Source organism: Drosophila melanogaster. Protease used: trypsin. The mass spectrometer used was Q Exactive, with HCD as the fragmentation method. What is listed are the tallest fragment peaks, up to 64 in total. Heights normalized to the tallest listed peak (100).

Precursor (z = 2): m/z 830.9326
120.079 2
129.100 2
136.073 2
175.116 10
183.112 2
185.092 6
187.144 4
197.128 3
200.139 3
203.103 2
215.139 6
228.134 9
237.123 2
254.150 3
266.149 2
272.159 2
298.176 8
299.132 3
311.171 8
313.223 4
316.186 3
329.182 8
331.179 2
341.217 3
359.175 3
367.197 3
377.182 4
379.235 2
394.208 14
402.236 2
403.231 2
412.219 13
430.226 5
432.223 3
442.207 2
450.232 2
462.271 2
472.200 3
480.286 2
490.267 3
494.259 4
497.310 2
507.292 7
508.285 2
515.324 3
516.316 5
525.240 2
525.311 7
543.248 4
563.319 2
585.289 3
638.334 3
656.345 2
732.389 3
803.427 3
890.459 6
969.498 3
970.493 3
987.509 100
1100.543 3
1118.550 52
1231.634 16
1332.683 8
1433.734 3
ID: GGITTIMPSASEIVER
Chance of being right: 0.99
Mods: none
Elemental formula: C70H121N19O25S
Theoretical neutral mass: 1659.8502 Da
Precursor error: +0.3 ppm
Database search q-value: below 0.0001
Protein: Proteasome inhibitor PI31 subunit (PI31, Q9V637)
Protein positions: 129-144
Neutral mass: 1659.851 Da
Order taken from the database: G1-I3, S11-E12, V14-E15
What each peak is: 175.116 y1, 185.092 int(PS), 187.144 int(IT-CO), 197.128 int(IT-H2O), 200.139 a3, 203.103 int(TT), 215.139 int(IT), 228.134 b3, 254.150 int(GIT-H2O), 272.159 int(GIT), 298.176 int(ITT-H2O), 311.171 b4-H2O, 316.186 int(ITT), 329.182 b4, 402.236 a5, 403.231 y3, 412.219 b5-H2O, 430.226 b5, 472.200 int(PSASE), 494.259 y9++, 516.316 y4, 585.289 int(PSASEI), 656.345 b7-H2O, 732.389 y6, 803.427 y7, 890.459 y8, 969.498 y9-H2O, 970.493 y9-H2O isotope, 987.509 y9, 1100.543 y10-H2O, 1118.550 y10, 1231.634 y11, 1332.683 y12, 1433.734 y13